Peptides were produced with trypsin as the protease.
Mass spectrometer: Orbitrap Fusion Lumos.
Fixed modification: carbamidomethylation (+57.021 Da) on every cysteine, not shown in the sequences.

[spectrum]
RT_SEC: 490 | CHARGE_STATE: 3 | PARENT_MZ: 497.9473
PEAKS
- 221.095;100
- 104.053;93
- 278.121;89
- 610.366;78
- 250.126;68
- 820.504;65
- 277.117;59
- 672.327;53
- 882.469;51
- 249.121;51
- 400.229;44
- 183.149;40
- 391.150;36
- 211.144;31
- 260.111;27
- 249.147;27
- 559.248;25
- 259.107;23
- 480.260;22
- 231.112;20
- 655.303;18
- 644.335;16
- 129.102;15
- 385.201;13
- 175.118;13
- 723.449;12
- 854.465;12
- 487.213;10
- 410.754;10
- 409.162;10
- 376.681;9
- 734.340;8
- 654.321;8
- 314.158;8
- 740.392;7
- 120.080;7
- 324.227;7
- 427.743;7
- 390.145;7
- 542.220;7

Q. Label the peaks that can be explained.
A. {"175.118": "y1 +R", "400.229": "y3 +PQ", "249.147": "y4(2+) +P", "610.366": "y5 +L", "723.449": "y6 +I", "820.504": "y7 +P", "410.754": "y7(2+)", "559.248": "b6", "672.327": "b7 +L", "385.201": "b8(2+) +P", "882.469": "b9 +I", "480.260": "y4-NH3", "542.220": "b6-NH3", "654.321": "b7-H2O", "655.303": "b7-NH3", "376.681": "b8-NH3(2+)", "644.335": "a7", "854.465": "a9", "324.227": "LPI internal"}

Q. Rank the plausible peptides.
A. GKDGSNLPILPPQR [99%]

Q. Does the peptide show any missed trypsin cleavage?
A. The enzyme failed to cut after K2, giving a count of 1.

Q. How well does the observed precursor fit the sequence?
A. Theory gives m/z 497.9475; the error is then -0.3 ppm.